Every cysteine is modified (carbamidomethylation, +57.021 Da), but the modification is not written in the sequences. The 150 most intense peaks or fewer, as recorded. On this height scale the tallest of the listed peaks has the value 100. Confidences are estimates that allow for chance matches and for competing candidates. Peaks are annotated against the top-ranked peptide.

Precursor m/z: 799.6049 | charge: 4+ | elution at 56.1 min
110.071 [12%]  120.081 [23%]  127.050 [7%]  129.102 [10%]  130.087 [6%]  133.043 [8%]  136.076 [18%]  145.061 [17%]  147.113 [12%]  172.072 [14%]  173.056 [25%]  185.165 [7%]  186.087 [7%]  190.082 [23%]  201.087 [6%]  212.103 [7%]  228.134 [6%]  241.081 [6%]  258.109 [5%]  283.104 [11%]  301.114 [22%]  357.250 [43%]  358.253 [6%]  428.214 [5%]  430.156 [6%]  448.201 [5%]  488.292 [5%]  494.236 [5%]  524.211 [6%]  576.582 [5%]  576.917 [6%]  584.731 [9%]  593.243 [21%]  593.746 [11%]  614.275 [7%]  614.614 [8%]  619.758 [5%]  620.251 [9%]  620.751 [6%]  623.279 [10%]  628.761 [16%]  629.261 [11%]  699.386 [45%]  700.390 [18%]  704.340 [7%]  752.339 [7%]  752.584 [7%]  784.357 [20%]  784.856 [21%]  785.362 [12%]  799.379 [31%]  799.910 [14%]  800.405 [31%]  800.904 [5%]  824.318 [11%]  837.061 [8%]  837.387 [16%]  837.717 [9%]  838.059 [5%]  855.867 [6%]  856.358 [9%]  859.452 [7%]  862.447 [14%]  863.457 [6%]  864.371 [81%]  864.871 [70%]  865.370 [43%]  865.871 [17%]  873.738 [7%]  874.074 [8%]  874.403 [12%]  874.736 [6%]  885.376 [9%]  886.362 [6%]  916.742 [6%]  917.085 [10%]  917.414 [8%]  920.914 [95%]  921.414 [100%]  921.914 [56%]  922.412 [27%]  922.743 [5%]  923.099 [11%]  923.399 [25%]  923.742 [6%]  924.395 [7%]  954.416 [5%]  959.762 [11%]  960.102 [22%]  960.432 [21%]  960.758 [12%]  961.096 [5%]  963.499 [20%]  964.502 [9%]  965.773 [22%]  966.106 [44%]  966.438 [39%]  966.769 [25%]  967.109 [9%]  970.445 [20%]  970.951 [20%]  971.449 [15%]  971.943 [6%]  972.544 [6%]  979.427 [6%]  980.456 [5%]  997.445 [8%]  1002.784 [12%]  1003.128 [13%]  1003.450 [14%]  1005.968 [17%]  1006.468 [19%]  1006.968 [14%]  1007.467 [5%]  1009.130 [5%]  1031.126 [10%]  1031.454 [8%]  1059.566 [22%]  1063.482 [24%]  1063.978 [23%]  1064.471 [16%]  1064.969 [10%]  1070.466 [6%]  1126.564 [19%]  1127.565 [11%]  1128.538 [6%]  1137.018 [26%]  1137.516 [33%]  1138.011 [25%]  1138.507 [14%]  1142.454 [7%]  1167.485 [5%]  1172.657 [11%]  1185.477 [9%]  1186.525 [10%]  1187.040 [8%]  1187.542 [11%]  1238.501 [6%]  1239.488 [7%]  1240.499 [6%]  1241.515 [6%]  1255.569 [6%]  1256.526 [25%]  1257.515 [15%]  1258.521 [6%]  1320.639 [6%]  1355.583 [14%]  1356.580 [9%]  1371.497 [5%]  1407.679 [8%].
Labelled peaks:
110.071  imm. H
120.081  imm. F
129.102  y1-H2O
130.087  y1-NH3
133.043  imm. C(cam)
136.076  imm. Y
145.061  a2
147.113  y1
173.056  b2
186.087  int GQ
212.103  int PN
258.109  int QE
283.104  b3-H2O
301.114  b3
357.250  y3
358.253  y3 13C
430.156  b4
488.292  y4
494.236  int EQHV
524.211  int EEQH
576.582  y14+++
576.917  y14+++ 13C
584.731  b10-NH3++
593.243  b10++
593.746  b10++ 13C
614.275  y15+++
614.614  y15+++ 13C
619.758  b11-H2O++
620.251  b11-NH3++
620.751  b11-NH3++ 13C
628.761  b11++
629.261  b11++ 13C
699.386  y6
700.390  y6 13C
704.340  y12++
784.357  y13++
784.856  y13++ 13C
785.362  y13++ 13C2
824.318  b7
837.061  y21+++
855.867  y14-NH3++
862.447  y7
863.457  y7 13C
864.371  y14++
864.871  y14++ 13C
865.370  y14++ 13C2
865.871  y14++ 13C3
886.362  b15-NH3++
920.914  y15++
921.414  y15++ 13C
921.914  y15++ 13C2
922.412  y15++ 13C3
923.399  b8
924.395  b8 13C
963.499  y8
964.502  y8 13C
965.773  y24+++
966.106  y24+++ 13C
966.438  y24+++ 13C2
966.769  y24+++ 13C3
970.445  y16++
970.951  y16++ 13C
971.449  y16++ 13C2
971.943  y16++ 13C3
997.445  y17-NH3++
1005.968  y17++
1006.468  y17++ 13C
1006.968  y17++ 13C2
1007.467  y17++ 13C3
1063.482  y18++
1063.978  y18++ 13C
1064.471  y18++ 13C2
1064.969  y18++ 13C3
1070.466  b9
1126.564  y9
1127.565  y9 13C
1137.018  y19++
1137.516  y19++ 13C
1138.011  y19++ 13C2
1138.507  y19++ 13C3
1167.485  b20++
1185.477  b10
1238.501  b11-H2O
1239.488  b11-NH3
1240.499  b11-NH3 13C
1256.526  b11
1320.639  y11
1355.583  b12
1356.580  b12 13C
1407.679  y12
Matches:
1) DGQEEQHVFDAVICCSGHYTYPNMPLK, probability 99%
Modifications: only the fixed ones
Elemental formula: C138H203N37O45S3
Calculated mass: 3194.3896 Da
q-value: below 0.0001
Order taken from the database: D1-G2, E5-Q6, G17-H18, P22-N23, P25-L26
Probably mixed in: AEVQISIDANEAIVK/2 at m/z 800.44, with b2 201.087, b4 428.214, y8 859.452, y10 1059.566, y11 1172.657

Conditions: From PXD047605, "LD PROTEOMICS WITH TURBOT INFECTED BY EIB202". Sample origin: Scophthalmus maximus. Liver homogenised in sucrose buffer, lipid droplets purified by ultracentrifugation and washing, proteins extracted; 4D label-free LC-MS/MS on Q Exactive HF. Conditions of this sample: material: liver lipid droplets; time: 48 hours post-injection; treatment: PBS injection (control). The digestion used trypsin. MS instrument: Q Exactive HF | fragmentation: HCD.